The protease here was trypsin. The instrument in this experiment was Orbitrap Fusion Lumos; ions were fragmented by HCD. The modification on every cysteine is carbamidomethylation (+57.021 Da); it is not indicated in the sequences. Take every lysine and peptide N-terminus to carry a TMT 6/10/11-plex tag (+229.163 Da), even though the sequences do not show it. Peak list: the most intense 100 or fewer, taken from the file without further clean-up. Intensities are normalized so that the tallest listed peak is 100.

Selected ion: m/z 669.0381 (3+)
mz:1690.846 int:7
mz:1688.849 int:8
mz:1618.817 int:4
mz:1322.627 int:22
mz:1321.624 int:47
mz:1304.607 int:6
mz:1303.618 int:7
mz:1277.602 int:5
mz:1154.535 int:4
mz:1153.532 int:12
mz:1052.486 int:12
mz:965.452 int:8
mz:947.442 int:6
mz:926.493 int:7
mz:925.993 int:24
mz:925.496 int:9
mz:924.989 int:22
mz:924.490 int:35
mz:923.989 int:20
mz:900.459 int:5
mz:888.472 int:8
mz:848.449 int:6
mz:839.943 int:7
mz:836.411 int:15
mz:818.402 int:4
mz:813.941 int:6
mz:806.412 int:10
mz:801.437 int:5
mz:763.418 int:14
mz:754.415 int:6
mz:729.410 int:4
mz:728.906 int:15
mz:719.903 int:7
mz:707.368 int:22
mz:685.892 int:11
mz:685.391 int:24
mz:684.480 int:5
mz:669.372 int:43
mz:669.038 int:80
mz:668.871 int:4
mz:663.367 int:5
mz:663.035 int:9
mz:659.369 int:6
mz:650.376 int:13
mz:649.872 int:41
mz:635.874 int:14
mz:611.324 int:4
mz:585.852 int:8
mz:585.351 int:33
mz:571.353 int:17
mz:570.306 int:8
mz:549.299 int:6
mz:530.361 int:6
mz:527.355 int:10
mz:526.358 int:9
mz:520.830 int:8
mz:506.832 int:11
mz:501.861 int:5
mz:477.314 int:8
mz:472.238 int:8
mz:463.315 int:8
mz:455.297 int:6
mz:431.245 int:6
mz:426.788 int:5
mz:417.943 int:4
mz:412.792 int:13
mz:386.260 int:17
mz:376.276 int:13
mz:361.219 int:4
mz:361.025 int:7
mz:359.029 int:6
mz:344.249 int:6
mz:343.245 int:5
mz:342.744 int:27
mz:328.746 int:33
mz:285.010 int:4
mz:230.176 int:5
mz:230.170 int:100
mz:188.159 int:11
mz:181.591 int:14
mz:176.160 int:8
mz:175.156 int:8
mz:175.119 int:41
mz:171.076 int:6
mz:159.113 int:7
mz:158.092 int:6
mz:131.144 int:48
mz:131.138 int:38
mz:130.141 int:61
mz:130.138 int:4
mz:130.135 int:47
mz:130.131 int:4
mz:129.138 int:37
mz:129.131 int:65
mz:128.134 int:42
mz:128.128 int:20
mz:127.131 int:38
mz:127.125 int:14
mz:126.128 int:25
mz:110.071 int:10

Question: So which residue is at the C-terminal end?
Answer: Arginine, written R.

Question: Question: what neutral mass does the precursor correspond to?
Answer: Take the m/z, subtract 1.00728, multiply what remains by 3, and you get 2004.092 Da.

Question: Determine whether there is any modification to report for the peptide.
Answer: None.

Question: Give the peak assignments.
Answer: 175.12 is y(1) +R, 361.22 is y(3) +SV, 549.30 is y(5) +ST, 707.37 is y(7) +AS, 836.41 is y(8) +E, 965.45 is y(9) +E, 1052.49 is y(10) +S, 1153.53 is y(11) +T, 1321.62 is y(13) +PA, 839.94 is y(14)^2 +K, 684.48 is b(2) +PK, 342.74 is b(2)^2, 426.79 is b(4)^2 +PA, 477.31 is b(5)^2 +T, 520.83 is b(6)^2 +S, 585.35 is b(7)^2 +E, 649.87 is b(8)^2 +E, 685.39 is b(9)^2 +A, 728.91 is b(10)^2 +S, 158.09 is y(1)-NH3, 818.40 is y(8)-H2O, 947.44 is y(9)-H2O, 1303.62 is y(13)-H2O, 719.90 is b(10)-H2O^2, 763.42 is b(11)-H2O^2, 813.94 is b(12)-H2O^2, 663.04 is p-H2O^3, 669.04 is p^3, 526.36 is internal KPA, 230.17 is intact tag, 126.13 is tag reporter, 127.13 is tag reporter, 127.13 is tag reporter, 128.13 is tag reporter, 128.13 is tag reporter, 129.13 is tag reporter, 129.14 is tag reporter, 130.13 is tag reporter, 130.14 is tag reporter, 130.14 is tag reporter, 130.14 is tag reporter, 131.14 is tag reporter, 131.14 is tag reporter, 343.25 is b(2)^2 isotope, 585.85 is b(7)^2 isotope, 650.38 is b(8)^2 isotope, 663.37 is p-H2O^3 isotope, 669.37 is p^3 isotope, 685.89 is b(9)^2 isotope, 729.41 is b(10)^2 isotope, 1154.54 is y(11) isotope, 1322.63 is y(13) isotope

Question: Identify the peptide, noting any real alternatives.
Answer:
#1 PKPATSEEASSTSVR (99%)

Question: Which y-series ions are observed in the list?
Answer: y1, y3, y5, y7, y8, y9, y10, y11, y13 and y14.

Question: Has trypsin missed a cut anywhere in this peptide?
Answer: No missed cleavages.